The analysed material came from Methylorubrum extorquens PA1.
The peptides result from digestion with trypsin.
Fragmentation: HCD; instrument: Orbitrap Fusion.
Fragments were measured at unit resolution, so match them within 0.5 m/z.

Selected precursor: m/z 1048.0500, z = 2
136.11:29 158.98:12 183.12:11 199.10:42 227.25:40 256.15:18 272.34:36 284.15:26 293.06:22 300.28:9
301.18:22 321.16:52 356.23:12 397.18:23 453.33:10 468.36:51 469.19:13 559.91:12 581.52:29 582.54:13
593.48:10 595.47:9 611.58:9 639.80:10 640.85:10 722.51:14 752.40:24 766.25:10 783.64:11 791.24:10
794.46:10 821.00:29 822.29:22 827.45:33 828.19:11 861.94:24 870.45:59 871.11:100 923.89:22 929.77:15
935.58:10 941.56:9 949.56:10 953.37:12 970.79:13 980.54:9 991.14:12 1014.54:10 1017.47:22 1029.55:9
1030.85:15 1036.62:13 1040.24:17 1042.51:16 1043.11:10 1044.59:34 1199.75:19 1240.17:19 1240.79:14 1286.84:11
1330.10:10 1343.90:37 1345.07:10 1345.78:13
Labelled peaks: 227.25 = b2, 272.34 = y2, 356.23 = b3, 453.33 = b4, 468.36 = y4, 469.19 = y4 isotope, 581.52 = y5, 582.54 = y5 isotope, 783.64 = y7, 822.29 = y15 2+, 870.45 = y16 2+, 935.58 = b9-H2O, 1029.55 = y9, 1199.75 = y11, 1286.84 = y12, 1343.90 = y13, 1345.07 = y13 isotope
Match: LLEPWLGSGLDMSDLPVPR
Posterior probability: 99%
Mods: none; Chemical formula: C95H151N23O28S; Precursor mass error: +1.7 ppm; Matched intensity: 31%; Bond coverage: 11 of 18; Protein match: ABC transporter permease (KEC54_16015, A0A1P8QT76); Neutral mass: 2094.085 Da; Order not shown by the fragments: W5-L6, G9-L10, D11-M12, S13-D14, P16-V17, P18-R19